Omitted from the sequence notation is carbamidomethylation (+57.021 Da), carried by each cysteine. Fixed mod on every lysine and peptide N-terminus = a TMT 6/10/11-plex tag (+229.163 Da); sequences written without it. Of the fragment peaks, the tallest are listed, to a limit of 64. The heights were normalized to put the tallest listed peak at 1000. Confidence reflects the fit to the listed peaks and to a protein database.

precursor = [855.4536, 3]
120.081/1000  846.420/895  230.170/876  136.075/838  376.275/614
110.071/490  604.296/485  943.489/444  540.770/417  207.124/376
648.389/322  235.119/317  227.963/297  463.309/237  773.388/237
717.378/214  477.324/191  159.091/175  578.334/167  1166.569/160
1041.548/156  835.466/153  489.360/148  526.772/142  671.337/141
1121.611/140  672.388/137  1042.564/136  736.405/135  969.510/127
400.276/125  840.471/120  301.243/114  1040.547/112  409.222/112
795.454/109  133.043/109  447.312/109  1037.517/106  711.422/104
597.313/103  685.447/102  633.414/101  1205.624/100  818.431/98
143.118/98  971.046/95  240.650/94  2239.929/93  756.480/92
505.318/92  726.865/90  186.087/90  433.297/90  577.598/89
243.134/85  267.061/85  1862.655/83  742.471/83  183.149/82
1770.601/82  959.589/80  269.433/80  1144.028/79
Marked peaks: imm H (110.071), imm F (120.081), imm Y (136.075), PH-CO internal (207.124), intact tag (230.170), PH internal (235.119), LE internal (243.134), y1 (376.275), y2 (477.324), b8(2+) (540.770), b9(2+) (597.313), b4 (604.296), y4 (711.422), b5 (717.378), a6 (818.431), y5 (840.471), b6 (846.420), y6 (969.510), y7 (1040.547)
Candidates:
- AMGDLEPHIFALAEEAYTK | 99%
Calculated mass: 2563.3398 Da
Cleavages seen: 11 of 18
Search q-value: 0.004
Measured neutral mass: 2563.339 Da

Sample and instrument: Species: Drosophila melanogaster. Sample details: material: embryos; time: 18-24 h after egg laying; extract: anti-HA immunoprecipitation; mixed conditions: BRWD3-HA IP and Oregon-R control IP, 3 replicates each. The protease used was trypsin. Fragment spectra were generated by HCD and measured on Orbitrap Fusion.